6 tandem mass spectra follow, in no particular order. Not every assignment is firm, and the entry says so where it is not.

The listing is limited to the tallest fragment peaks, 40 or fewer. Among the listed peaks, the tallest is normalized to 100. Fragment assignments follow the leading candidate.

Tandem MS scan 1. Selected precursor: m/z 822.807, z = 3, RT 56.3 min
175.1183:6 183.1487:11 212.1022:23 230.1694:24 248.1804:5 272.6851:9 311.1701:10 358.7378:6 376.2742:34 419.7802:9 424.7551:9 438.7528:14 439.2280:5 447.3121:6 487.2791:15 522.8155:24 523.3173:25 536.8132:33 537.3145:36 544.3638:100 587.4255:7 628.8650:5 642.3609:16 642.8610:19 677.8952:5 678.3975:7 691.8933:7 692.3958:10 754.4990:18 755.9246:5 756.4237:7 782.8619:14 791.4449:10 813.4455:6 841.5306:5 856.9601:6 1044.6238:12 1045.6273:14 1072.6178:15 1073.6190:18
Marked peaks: {"212.1022": "int PN", "230.1694": "tag ion", "272.6851": "y3^2", "311.1701": "int VPN", "358.7378": "b2^2", "376.2742": "y1", "438.7528": "b3^2", "439.2280": "int PNVQ", "447.3121": "y2", "487.2791": "b4^2", "536.8132": "b5^2", "537.3145": "b5^2 13C", "544.3638": "y3", "587.4255": "b1", "642.3609": "b7^2", "642.8610": "b7^2 13C", "691.8933": "b8^2", "692.3958": "b8^2 13C", "754.4990": "y5", "755.9246": "b9^2", "756.4237": "b9^2 13C", "841.5306": "y6", "1044.6238": "a5", "1045.6273": "a5 13C", "1072.6178": "b5", "1073.6190": "b5 13C"}
Putative peptide: (tmt)-K(tmt)EC(cam)PVPNVQNSPIPAK(tmt) isolated at M+1, 0.70; else (tmt)-K(tmt)EC(cam)PVPNVQN(deam)SPIPAK(tmt), 0.25
The 1 Da shift has two readings: isotope or deamidation.

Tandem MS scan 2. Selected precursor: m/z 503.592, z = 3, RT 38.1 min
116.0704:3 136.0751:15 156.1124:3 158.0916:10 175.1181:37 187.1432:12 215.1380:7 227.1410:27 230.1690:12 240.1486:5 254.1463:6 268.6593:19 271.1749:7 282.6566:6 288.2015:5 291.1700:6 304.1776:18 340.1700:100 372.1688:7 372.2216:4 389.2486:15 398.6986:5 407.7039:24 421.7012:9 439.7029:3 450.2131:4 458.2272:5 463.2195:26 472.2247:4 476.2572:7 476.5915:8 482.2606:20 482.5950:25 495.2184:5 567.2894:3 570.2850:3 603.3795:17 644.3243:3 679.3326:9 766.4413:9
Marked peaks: {"136.0751": "imm. Y", "158.0916": "y1-NH3", "175.1181": "y1", "230.1690": "tag ion", "271.1749": "y2-NH3", "288.2015": "y2", "372.1688": "b4^2", "372.2216": "y3-NH3", "389.2486": "y3", "482.2606": "prec-CH4SO^3", "482.5950": "prec-CH4SO^3 13C", "495.2184": "b6-H2O^2", "603.3795": "y5", "679.3326": "b4-CH4SO", "766.4413": "y6"}
Putative peptide: (tmt)-M(ox)H(cam)GDYTLTLR, 0.65; else (tmt)-M(ox)HGD(cam)YTLTLR, 0.05; else anything else, 0.30
Same sequence; the site is what is uncertain.

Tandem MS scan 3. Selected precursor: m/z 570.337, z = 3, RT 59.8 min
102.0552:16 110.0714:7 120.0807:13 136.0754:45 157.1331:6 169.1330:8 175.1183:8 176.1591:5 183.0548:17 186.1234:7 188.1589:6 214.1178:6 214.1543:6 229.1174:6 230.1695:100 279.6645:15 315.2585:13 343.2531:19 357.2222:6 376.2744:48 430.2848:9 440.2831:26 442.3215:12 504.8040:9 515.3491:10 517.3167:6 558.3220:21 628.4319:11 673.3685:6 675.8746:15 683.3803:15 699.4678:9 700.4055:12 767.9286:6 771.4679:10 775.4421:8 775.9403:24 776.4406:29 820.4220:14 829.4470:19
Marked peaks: {"102.0552": "imm. E", "136.0754": "imm. Y", "230.1695": "tag ion", "315.2585": "a1", "343.2531": "b1", "376.2744": "y1", "440.2831": "y5^2", "442.3215": "b2", "504.8040": "y6^2", "515.3491": "y2-NH3", "628.4319": "y3-NH3", "683.3803": "y9^2", "699.4678": "y4-NH3", "700.4055": "b4", "829.4470": "b5"}
Putative peptide: (tmt)-IVEEEYALRK(tmt) isolated at M+1, 0.99

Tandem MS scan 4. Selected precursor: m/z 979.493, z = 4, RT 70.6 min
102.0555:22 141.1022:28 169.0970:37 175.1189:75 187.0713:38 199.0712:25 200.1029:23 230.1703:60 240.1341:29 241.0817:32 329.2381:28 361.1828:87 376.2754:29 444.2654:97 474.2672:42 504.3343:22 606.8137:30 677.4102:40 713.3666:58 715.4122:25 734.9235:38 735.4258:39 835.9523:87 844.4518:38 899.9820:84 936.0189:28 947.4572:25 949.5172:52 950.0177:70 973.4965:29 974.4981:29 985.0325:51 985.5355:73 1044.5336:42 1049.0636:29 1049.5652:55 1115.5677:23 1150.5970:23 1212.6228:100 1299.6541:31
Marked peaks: {"102.0555": "imm. E", "141.1022": "int PA-CO", "169.0970": "int PA", "175.1189": "y1", "187.0713": "int GE", "200.1029": "int AQ", "230.1703": "tag ion", "240.1341": "int PAA", "329.2381": "b1", "361.1828": "y3", "444.2654": "b2", "474.2672": "y4", "606.8137": "y11^2", "677.4102": "b9^2", "713.3666": "b5", "715.4122": "y6", "734.9235": "b10^2", "735.4258": "b10^2 13C", "835.9523": "b12^2", "844.4518": "y7", "899.9820": "b13^2", "949.5172": "b14^2", "950.0177": "b14^2 13C", "973.4965": "y8", "974.4981": "y8 13C", "985.0325": "b15^2", "985.5355": "b15^2 13C", "1044.5336": "y9", "1049.0636": "b16^2", "1049.5652": "b16^2 13C", "1115.5677": "y10", "1212.6228": "y11", "1299.6541": "y12"}
Putative peptide: (tmt)-VDGPDVALK(tmt)DSDQVAQSDGEESPAAEEQLLGER isolated at M+2, 0.98

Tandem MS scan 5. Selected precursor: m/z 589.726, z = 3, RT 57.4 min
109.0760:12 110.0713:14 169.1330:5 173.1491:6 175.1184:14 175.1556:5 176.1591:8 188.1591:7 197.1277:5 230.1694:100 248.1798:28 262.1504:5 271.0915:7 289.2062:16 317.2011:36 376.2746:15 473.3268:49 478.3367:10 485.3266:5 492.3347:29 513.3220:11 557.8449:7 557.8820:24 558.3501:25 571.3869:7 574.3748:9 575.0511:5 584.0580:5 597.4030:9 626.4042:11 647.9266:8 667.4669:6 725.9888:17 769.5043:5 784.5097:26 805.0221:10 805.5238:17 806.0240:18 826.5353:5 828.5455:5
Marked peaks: {"169.1330": "int PV-CO", "197.1277": "int PV", "230.1694": "tag ion", "289.2062": "a1", "317.2011": "b1", "376.2746": "y1", "473.3268": "y2", "485.3266": "a3", "492.3347": "b5^2", "513.3220": "b3", "571.3869": "y6^2", "574.3748": "y3", "597.4030": "b7^2", "626.4042": "b4", "647.9266": "b8^2", "667.4669": "int PVIK(tmt)", "725.9888": "y9^2", "784.5097": "y5"}
Putative peptide: (tmt)-SPVIK(tmt)PLTPK(tmt), 0.99

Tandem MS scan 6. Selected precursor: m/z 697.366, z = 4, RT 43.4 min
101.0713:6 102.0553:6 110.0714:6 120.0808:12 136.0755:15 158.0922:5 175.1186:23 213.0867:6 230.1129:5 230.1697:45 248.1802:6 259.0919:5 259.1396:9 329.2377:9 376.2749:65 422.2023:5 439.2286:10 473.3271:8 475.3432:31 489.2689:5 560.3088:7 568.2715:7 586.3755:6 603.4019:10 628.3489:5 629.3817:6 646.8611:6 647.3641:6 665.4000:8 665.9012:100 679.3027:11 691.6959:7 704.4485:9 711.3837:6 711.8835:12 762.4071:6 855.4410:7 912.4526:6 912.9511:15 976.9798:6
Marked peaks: {"101.0713": "imm. Q", "102.0553": "imm. E", "120.0808": "imm. F", "230.1697": "tag ion", "329.2377": "b1", "376.2749": "y1", "475.3432": "y2", "489.2689": "b2", "560.3088": "b3", "586.3755": "y3-NH3", "603.4019": "y3", "646.8611": "b7^2", "647.3641": "b7^2 13C", "704.4485": "y4", "711.3837": "b8^2", "711.8835": "b8^2 13C", "912.4526": "b12^2", "912.9511": "b12^2 13C"}
Putative peptide: (tmt)-VC(cam)AFNNK(tmt)ETGEDQETQVK(tmt) isolated at M+2, 0.95

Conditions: The biological source of the sample is Mus musculus. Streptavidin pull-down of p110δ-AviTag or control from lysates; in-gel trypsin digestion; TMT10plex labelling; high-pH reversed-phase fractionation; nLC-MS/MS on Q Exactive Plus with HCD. Recorded for this sample: material: CD4+ T cell blasts; extract: streptavidin affinity purification; mixed: p110δ-AviTag vs control pull-down, unstimulated vs TCR-stimulated. The proteins had been digested by trypsin. Tandem mass spectra were obtained on Q Exactive Plus by means of HCD fragmentation.